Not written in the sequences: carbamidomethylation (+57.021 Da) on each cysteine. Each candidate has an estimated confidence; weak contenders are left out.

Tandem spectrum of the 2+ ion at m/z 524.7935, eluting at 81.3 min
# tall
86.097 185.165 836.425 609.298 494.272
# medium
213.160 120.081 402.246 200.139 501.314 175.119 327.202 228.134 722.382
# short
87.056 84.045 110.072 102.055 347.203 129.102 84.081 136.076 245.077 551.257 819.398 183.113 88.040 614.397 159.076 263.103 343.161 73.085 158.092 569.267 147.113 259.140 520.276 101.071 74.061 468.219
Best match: VLNIDFATR
Probability: 99%
Mods: none; Matched intensity: 80%; Cleavages seen: 6 of 8; Protein match: Cellular retinoic acid-binding protein 1 (A0A8C4E8R6); Protein positions: 23-31; Organism: Dicentrarchus labrax; Observed mass: 1047.572 Da; Stretches of unproven order: V1-L2, A7-T8
Identified fragments:
  175.119 y1+ +R
  347.203 y3+ +AT
  494.272 y4+ +F
  609.298 y5+ +D
  722.382 y6+ +I
  836.425 y7+ +N
  213.160 b2+ +VL
  327.202 b3+ +N
  158.092 y1-NH3+
  259.140 y2-NH3+
  819.398 y7-NH3+
  185.165 a2+
  200.139 internal-LN-CO
  228.134 internal-LN
  263.103 internal-DF
  343.161 internal-NID
  74.061 imm(T)
  86.097 imm(L/I)
  87.056 imm(N)
  88.040 imm(D)
  120.081 imm(F)
Likely co-fragmented peptide: HSGSVTFDEIVGVAR (3+, m/z 525.27): y4+ 402.246, b5+ 468.219, y5+ 501.314, b6+ 569.267, y6+ 614.397

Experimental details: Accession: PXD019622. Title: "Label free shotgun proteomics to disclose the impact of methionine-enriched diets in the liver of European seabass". The sample was taken from Dicentrarchus labrax. Liver protein extracted in urea/thiourea/CHAPS, 2-D cleanup, SP3 preparation, Trypsin/LysC digestion; nanoLC on 50 cm C18 EASY-Spray column coupled to Q Exactive, positive DDA top-10 HCD; TOP3 precursor-intensity label-free quantification. Sample details: material: liver; time: 85 days of feeding. Digestion: trypsin. Spectra from Q Exactive.